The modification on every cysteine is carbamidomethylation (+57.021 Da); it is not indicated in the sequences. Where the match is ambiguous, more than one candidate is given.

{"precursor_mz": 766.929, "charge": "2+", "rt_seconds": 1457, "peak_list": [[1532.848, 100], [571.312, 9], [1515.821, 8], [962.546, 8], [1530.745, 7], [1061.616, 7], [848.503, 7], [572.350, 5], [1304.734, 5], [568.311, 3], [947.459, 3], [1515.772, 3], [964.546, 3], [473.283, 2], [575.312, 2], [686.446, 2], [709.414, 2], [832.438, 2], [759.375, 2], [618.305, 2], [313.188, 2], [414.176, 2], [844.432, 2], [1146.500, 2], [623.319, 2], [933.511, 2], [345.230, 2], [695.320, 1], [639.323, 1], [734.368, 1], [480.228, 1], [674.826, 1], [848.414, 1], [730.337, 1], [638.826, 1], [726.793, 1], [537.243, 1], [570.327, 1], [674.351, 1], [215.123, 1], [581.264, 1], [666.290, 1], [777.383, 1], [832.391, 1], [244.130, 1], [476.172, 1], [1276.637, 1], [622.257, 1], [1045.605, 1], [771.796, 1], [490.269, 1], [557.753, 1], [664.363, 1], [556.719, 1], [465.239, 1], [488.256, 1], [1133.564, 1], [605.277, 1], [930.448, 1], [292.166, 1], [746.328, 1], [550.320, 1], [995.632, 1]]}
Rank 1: DIDKVNYLVQGLR, probability 99%
PTMs: none
Molecular formula: C68H113N19O21
Monoisotopic mass: 1531.8358 Da
Matched intensity: 63%
Backbone bonds with an ion: 9 of 12
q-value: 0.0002
Order not shown by the fragments: D3-K4, G11-R13
Labelled peaks: 345.230 -> y3+; 473.283 -> y4+; 490.269 -> int(VNYL); 571.312 -> b5+; 572.350 -> y5+; 709.414 -> y12++; 848.414 -> b7+; 848.503 -> y7+; 962.546 -> y8+; 1061.616 -> y9+; 1304.734 -> y11+; 1532.848 -> parent+

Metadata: The digesting enzyme was trypsin. What were the spectra measured on? timsTOF Pro.